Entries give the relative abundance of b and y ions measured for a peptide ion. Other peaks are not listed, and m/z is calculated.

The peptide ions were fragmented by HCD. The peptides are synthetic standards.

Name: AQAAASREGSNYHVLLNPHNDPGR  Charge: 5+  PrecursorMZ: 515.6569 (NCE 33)
136.074 = 18 (imm Y)
175.119 = 9 (y1)
200.103 = 29 (b2)
271.140 = 5 (b3)
329.193 = 100 (y3)
348.165 = 8 (y6^2+)
396.691 = 20 (y7^2+)
444.220 = 5 (y4)
453.712 = 4 (y8^2+)
456.909 = 10 (y12^3+)
510.254 = 7 (y9^2+)
511.264 = 3 (y13^3+)
558.263 = 29 (y5)
566.797 = 12 (y10^2+)
616.331 = 14 (y11^2+)
684.860 = 5 (y12^2+)
695.322 = 5 (y6)
745.033 = 2 (y20^3+)
768.712 = 2 (y21^3+)
792.375 = 21 (y7)
792.391 = 21 (y22^3+)
906.418 = 4 (y8)
1019.502 = 2 (y9)
1132.586 = 2 (y10)

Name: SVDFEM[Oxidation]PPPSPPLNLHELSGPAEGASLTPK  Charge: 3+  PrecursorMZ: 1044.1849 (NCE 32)
147.113 = 6 (y1)
187.108 = 8 (b2)
244.166 = 30 (y2)
302.135 = 20 (b3)
345.213 = 9 (y3)
545.329 = 8 (y5)
578.246 = 13 (b5)
673.388 = 9 (y7)
725.281 = 12 (b6)
917.489 = 6 (y18^2+)
970.520 = 7 (y10)
1014.542 = 41 (y20^2+)
1027.542 = 14 (y11)
1106.584 = 18 (y22^2+)
1114.574 = 10 (y12)
1155.110 = 47 (y23^2+)
1203.637 = 100 (y24^2+)
1227.658 = 12 (y13)
1356.701 = 8 (y14)
1393.671 = 5 (b27^2+)
1493.759 = 5 (y15)

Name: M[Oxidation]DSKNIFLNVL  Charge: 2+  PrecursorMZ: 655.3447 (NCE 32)
132.102 = 10 (y1)
231.170 = 40 (y2)
263.070 = 28 (b2)
345.213 = 5 (y3)
350.102 = 8 (b3)
353.165 = 10 (b6^2+)
426.700 = 32 (b7^2+)
458.297 = 1 (y4)
478.197 = 7 (b4)
483.242 = 29 (b8^2+)
540.263 = 24 (b9^2+)
589.797 = 21 (b10^2+)
592.240 = 16 (b5)
705.324 = 79 (b6)
852.392 = 100 (b7)
965.476 = 55 (b8)
1079.519 = 46 (b9)

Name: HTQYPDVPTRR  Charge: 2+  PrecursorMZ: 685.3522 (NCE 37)
175.119 = 100 (y1)
239.114 = 76 (b2)
314.698 = 8 (y5^2+)
367.172 = 18 (b3)
529.320 = 16 (y4)
530.236 = 23 (b4)
566.299 = 7 (y9^2+)
598.296 = 12 (b10^2+)
616.823 = 11 (y10^2+)
628.389 = 67 (y5)
742.315 = 25 (b6)
840.469 = 29 (y7)
1003.532 = 10 (y8)
1131.591 = 7 (y9)
1232.638 = 9 (y10)

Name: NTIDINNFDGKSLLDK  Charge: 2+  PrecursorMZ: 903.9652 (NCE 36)
147.113 = 37 (y1)
216.098 = 100 (b2)
262.140 = 39 (y2)
329.182 = 24 (b3)
375.224 = 14 (y3)
444.209 = 42 (b4)
488.308 = 9 (y4)
575.340 = 31 (y5)
760.456 = 39 (y7)
875.483 = 26 (y8)
1136.595 = 13 (y10)
1250.638 = 24 (y11)

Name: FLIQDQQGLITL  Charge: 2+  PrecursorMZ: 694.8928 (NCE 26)
132.102 = 15 (y1)
233.150 = 100 (y2)
261.160 = 26 (b2)
346.234 = 6 (y3)
374.244 = 7 (b3)
502.302 = 6 (b4)
745.388 = 7 (b6)
873.446 = 9 (b7)
930.468 = 42 (b8)
1015.542 = 12 (y9)
1043.552 = 62 (b9)
1128.626 = 8 (y10)
1156.636 = 12 (b10)